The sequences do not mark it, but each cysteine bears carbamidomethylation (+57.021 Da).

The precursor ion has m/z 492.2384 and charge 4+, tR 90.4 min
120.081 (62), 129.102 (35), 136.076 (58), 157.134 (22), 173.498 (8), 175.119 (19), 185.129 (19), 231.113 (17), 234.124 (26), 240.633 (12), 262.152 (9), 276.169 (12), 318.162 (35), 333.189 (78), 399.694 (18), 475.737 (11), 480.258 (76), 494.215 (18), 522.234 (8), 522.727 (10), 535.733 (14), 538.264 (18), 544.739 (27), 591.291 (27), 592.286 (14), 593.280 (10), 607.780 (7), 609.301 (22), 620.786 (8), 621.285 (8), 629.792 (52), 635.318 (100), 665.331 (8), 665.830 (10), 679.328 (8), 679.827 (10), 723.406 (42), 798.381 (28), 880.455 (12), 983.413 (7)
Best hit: KFMADCPHTIGVEFGTR, 0.99
Mods: only the fixed ones; Molecular formula: C86H132N24O25S2; Matched intensity: 49%; Cleavages seen: 9 of 16; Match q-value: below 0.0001; Protein's organism: Mus musculus
Marked peaks:
imm(F): 120.081
y1: 175.119
b4-17^2: 231.113
y4^2: 240.633
b2: 276.169
y3: 333.189
y4: 480.258
b8^2: 494.215
b9-18^2: 535.733
b9^2: 544.739
y5-18: 591.291
b5: 593.280
y5: 609.301
b11-18^2: 620.786
b11-18^2 M+1: 621.285
b11^2: 629.792
b12^2: 679.328
b12^2 M+1: 679.827

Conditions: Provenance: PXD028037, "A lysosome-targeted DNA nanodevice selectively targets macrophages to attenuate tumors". This one is from Mus musculus. Enzyme: trypsin. Tandem mass spectra were obtained on Orbitrap Fusion Lumos by means of HCD fragmentation.